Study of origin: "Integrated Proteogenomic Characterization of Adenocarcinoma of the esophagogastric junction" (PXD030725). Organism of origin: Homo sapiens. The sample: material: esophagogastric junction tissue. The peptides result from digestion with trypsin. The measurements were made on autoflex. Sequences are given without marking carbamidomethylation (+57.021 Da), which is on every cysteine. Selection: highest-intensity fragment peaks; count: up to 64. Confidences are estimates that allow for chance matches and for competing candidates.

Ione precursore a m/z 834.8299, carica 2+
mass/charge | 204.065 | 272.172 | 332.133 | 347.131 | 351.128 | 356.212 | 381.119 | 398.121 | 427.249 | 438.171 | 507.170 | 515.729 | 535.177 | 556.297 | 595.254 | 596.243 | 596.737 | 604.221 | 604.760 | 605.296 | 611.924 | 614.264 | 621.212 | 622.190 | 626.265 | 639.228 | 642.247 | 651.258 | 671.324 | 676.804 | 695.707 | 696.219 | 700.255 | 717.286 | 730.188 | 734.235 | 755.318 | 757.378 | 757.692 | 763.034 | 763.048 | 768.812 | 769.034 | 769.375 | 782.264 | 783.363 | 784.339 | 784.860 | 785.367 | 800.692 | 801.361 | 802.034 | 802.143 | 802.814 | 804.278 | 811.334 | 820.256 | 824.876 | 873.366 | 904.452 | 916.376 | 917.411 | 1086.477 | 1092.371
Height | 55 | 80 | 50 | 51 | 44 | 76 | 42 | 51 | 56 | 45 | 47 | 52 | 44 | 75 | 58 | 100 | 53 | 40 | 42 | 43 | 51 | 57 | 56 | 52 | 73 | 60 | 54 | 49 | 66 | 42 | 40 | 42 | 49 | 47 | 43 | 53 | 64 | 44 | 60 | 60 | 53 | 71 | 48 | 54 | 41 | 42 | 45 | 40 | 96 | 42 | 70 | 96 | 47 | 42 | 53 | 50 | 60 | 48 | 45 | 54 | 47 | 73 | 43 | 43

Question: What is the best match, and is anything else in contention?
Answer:
1) LIEAEDNMNCQMSN (confidence 0.99)

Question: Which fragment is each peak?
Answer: 351.128 [y3], 356.212 [b3], 427.249 [b4], 556.297 [b5], 621.212 [y5-H2O], 622.190 [y5-NH3], 639.228 [y5], 671.324 [b6], 785.367 [b7]

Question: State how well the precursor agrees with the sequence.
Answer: By calculation the m/z is 834.8367, which means an error of -8.2 ppm.

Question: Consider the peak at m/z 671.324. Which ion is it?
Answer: At m/z 671.324 the ion is b6, which denotes the first 6 residues (LIEAED), charge 1+.

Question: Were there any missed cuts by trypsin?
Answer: It has none.